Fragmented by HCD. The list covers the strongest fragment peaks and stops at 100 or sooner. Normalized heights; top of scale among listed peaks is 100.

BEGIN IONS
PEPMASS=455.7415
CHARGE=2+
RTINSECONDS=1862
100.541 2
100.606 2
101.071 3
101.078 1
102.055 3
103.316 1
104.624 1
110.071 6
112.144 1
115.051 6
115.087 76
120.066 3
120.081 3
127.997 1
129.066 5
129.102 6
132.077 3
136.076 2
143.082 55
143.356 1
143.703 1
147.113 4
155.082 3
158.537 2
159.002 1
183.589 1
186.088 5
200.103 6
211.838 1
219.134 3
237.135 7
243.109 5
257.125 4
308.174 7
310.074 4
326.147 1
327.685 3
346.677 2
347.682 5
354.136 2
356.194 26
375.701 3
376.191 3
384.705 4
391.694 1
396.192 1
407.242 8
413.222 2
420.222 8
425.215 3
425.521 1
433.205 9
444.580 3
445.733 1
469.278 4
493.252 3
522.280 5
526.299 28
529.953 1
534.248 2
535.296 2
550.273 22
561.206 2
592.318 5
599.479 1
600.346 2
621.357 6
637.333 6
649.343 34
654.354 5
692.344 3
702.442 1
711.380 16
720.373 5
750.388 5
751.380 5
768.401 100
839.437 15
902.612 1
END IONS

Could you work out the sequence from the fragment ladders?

In neutral form, the 2+ precursor at m/z 455.7415 has a mass of 909.468 Da.

y series, reading in from the C-terminus, initial value water plus a proton (19.018):
y1 120.066: +101.048 = T
y2 219.134: +99.068 = V
y3 356.194: +137.060 = H
y4 469.278: +113.084 = L/I
y5 526.299: +57.021 = G
y6 654.354: +128.055 = Q
y7 711.380: +57.026 = G
y8 768.401: +57.021 = G
y9 839.437: +71.036 = A
Interval from the last y ion to the full peptide (MH+): 71.04 = A

b-ion ladder, read starting at the N-terminus, from a single proton (1.007):
b2 143.082: +142.075 = maybe A + A
b3 200.103: +57.021 = G
b4 257.125: +57.022 = G
b? 692.344: +435.219 = an unassigned stretch
Delta (MH+ - H2O - last b): 200.12 = a gap that could be L/I + S, or T + V

Result: AAGGQGLHVT, 909.467 Da (calculated). The ladders do not distinguish L from I.

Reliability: 0.99
Fragment matches: 101.071 [immonium Q], 102.055 [y1-H2O], 110.071 [immonium H], 115.051 [GG internal], 115.087 [a2], 120.066 [y1], 129.066 [AG internal], 143.082 [b2], 186.088 [GQ internal], 200.103 [b3], 219.134 [y2], 237.135 [HV internal], 243.109 [GGQ internal], 257.125 [b4], 308.174 [GLH internal], 327.685 [y6(2+)], 346.677 [b8(2+)], 347.682 [y7-NH3(2+)], 356.194 [y3], 375.701 [y8-H2O(2+)], 376.191 [y8-NH3(2+)], 384.705 [y8(2+)], 407.242 [GLHV internal], 420.222 [y9(2+)], 469.278 [y4], 526.299 [y5], 637.333 [y6-NH3], 654.354 [y6], 692.344 [b8], 711.380 [y7], 750.388 [y8-H2O], 751.380 [y8-NH3], 768.401 [y8], 839.437 [y9]